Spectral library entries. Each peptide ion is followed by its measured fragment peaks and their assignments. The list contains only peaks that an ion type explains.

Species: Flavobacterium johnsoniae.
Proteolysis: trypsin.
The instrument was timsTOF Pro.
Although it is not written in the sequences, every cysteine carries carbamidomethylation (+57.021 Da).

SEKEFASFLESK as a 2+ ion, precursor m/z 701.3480
(234.14) 2 "y(2)"; (345.18) 5 "b(3)"; (456.21) 2 "b(4)-H2O"; (474.21) 3 "b(4)"; (649.31) 4 "y(11)-NH3(2+)"; (692.35) 4 "parent-H2O(2+)"
(710.38) 3 "y(6)"; (781.41) 3 "y(7)"; (928.49) 11 "y(8)"; (1057.52) 10 "y(9)"; (1185.62) 16 "y(10)"; (1401.69) 100 "parent"
Assignment confidence: 99%

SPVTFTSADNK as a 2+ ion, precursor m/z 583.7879
(201.12) 6 "internal VT"; (261.15) 8 "y(2)"; (284.16) 10 "b(3)"; (385.20) 10 "b(4)"; (429.21) 6 "y(4)-H2O"; (447.22) 6 "y(4)"
(514.26) 9 "b(5)-H2O"; (534.25) 25 "y(5)"; (540.27) 33 "y(10)(2+)"; (540.77) 33 "y(10)(2+) isotope"; (617.29) 7 "y(6)-H2O"; (633.32) 14 "b(6)"
(635.30) 53 "y(6)"; (702.35) 8 "b(7)-H2O"; (782.37) 58 "y(7)"; (865.41) 9 "y(8)-H2O"; (883.41) 100 "y(8)"; (982.47) 37 "y(9)"
Assignment confidence: 99%

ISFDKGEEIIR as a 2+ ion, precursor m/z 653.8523
(288.20) 3 "y(2)"; (401.29) 3 "y(3)"; (463.22) 3 "b(4)"; (530.34) 5 "y(4)"; (588.31) 2 "y(10)-H2O(2+)"; (591.31) 3 "b(5)"
(644.85) 3 "parent-H2O(2+)"; (645.34) 3 "parent-NH3(2+)"; (716.39) 27 "y(6)"; (844.48) 8 "y(7)"; (906.42) 3 "b(8)"; (959.52) 11 "y(8)"
(1019.50) 1 "b(9)"; (1106.58) 14 "y(9)"; (1193.62) 27 "y(10)"; (1306.70) 100 "parent"
Assignment confidence: 99%